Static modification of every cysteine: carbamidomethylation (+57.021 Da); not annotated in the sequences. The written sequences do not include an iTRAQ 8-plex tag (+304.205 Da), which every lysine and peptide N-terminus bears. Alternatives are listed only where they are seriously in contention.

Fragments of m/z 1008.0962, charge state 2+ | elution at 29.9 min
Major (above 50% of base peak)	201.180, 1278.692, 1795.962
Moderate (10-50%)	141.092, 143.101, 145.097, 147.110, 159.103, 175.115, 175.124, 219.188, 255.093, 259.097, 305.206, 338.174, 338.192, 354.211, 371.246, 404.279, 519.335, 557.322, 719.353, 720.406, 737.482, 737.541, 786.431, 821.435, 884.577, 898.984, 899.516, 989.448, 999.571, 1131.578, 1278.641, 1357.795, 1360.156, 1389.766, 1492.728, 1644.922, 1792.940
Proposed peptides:
  KFTMLQTWPVR, 0.99
Modifications: only the fixed ones | Calculated mass: 2014.1647 Da | Share of listed intensity explained: 25% | Bond coverage: 7 of 10 | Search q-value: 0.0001 | Measured neutral mass: 2014.178 Da | Residues whose order the peaks leave open: T3-M4, P9-R11
Labelled peaks: 354.211 [y3-NH3], 371.246 [y3], 557.322 [y4], 786.431 [y6], 884.577 [b2], 899.516 [y7], 999.571 [precursor-NH3^2], 1131.578 [y9], 1278.641 [y10], 1357.795 [b6], 1644.922 [b8]

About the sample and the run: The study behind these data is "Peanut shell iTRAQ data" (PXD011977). The sample analysed here came from Arachis hypogaea. Conditions of this sample: run type: fraction series; material: shell; extract: high-pH reversed-phase peptide fraction; itraq channels: mixed treatment conditions. The enzyme used for digestion was trypsin. Acquisition instrument: TripleTOF 5600.